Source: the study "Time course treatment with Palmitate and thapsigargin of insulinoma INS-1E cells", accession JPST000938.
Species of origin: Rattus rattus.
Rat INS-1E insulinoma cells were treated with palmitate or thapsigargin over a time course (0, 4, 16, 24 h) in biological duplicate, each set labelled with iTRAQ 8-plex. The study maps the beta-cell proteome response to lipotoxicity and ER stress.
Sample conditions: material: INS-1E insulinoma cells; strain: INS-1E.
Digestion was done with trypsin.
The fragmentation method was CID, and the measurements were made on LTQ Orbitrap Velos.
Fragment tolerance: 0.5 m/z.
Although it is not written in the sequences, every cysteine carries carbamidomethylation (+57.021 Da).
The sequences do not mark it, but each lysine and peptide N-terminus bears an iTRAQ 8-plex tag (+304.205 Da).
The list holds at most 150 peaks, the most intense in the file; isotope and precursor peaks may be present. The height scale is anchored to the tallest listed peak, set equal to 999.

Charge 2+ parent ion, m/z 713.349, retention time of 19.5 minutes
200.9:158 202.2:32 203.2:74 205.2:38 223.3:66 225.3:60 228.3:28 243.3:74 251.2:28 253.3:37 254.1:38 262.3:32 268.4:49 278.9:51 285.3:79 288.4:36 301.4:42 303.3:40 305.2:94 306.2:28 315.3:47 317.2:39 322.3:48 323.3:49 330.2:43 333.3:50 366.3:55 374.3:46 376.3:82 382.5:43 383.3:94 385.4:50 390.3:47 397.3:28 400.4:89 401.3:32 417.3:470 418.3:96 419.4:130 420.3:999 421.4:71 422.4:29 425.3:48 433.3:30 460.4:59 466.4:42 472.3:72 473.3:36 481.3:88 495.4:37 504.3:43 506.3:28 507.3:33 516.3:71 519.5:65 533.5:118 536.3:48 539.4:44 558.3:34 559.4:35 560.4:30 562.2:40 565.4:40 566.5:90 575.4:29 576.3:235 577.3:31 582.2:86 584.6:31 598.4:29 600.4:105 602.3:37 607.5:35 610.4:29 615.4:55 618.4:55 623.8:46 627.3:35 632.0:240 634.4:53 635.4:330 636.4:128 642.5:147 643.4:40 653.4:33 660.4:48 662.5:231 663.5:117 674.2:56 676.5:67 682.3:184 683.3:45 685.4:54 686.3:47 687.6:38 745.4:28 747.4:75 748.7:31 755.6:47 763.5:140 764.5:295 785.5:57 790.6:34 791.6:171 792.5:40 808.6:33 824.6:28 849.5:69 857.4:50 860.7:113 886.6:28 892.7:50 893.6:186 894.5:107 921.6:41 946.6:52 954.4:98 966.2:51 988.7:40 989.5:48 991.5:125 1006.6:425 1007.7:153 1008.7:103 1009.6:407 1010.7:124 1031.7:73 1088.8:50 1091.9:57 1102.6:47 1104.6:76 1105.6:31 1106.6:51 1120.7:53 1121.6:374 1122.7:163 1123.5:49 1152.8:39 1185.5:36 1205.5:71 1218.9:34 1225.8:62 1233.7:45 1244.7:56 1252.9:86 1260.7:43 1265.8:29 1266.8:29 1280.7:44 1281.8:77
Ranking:
1. DLEEW[Dioxidation]NQR, 0.90
Modifications: dioxidation on W5
Calculated mass: 1424.6839 Da
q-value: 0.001
Neutral mass: 1424.683 Da
Order taken from the database: Q7-R8
Ions assigned: 303.3 [y2], 417.3 [y3], 635.4 [y4], 764.5 [y5], 893.6 [y6], 1006.6 [y7], 420.3 [b1], 533.5 [b2], 662.5 [b3], 791.6 [b4], 1009.6 [b5], 285.3 [y2-H2O], 400.4 [y3-NH3], 618.4 [y4-NH3], 1106.6 [b6-NH3], 1233.7 [b7-H2O], 763.5 [a4], 401.3 [y3-NH3 isotope], 418.3 [y3 isotope], 421.4 [b1 isotope], 636.4 [y4 isotope], 663.5 [b3 isotope], 792.5 [b4 isotope], 894.5 [y6 isotope], 1007.7 [y7 isotope], 1010.7 [b5 isotope]